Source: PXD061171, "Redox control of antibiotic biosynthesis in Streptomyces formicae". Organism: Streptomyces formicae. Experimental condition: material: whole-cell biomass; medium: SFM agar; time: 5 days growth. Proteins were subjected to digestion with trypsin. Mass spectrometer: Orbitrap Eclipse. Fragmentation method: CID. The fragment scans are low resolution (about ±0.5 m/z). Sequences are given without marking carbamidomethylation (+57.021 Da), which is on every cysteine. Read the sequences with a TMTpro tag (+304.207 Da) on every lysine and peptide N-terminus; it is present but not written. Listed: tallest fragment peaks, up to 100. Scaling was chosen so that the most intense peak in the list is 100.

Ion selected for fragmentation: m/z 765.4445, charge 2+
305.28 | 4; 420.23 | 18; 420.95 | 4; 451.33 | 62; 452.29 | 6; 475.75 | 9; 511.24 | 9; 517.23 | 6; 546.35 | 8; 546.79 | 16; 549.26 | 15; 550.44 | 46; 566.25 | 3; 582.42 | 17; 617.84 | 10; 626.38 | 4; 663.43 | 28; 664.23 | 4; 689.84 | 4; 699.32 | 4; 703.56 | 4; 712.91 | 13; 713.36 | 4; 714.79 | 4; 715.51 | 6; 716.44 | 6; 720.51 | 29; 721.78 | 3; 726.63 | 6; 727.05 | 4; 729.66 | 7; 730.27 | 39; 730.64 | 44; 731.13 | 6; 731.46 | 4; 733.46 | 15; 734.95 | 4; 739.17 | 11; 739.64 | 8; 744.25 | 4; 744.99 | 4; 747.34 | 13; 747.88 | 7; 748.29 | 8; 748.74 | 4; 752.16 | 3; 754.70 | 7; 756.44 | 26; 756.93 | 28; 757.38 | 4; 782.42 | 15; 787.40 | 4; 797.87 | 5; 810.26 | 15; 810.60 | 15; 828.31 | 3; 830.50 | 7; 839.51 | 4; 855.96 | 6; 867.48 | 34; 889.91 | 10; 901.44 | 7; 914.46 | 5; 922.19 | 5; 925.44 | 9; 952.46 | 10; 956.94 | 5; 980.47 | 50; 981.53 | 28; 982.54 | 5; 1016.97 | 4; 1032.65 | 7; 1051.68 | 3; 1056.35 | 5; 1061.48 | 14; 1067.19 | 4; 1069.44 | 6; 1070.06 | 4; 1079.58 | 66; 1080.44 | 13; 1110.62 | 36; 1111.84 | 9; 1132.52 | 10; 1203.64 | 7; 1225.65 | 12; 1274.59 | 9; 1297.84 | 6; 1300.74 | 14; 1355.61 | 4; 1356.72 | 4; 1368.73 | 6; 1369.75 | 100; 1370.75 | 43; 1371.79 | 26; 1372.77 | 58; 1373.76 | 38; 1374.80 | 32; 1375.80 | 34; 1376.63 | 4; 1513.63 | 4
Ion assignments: b(1) = 420.23, y(1) = 451.33, y(1) iso1 = 452.29, y(7)-H2O 2+ = 546.79, b(2) = 549.26, y(2) = 550.44, y(3) = 663.43, y(3) iso1 = 664.23, y(4) = 720.51, precursor-H2O 2+ = 756.44, a(4) = 782.42, b(4) = 810.26, y(5) = 867.48, a(6) = 952.46, b(6) = 980.47, b(7)-H2O = 1061.48, b(7) = 1079.58, b(7) iso1 = 1080.44, y(7) = 1110.62
Top hit: DENFGIVK, 99%
Modifications: only the fixed ones
Chemical formula: C57[13C]14H114N12[15N]4O20
Calculated monoisotopic mass: 1528.8746 Da
Mass error: -0.1 ppm
Share of listed intensity explained: 35%
Protein: NAD-dependent glyceraldehyde-3-phosphate dehydrogenase (KY5_1871c, A0A291Q5A1)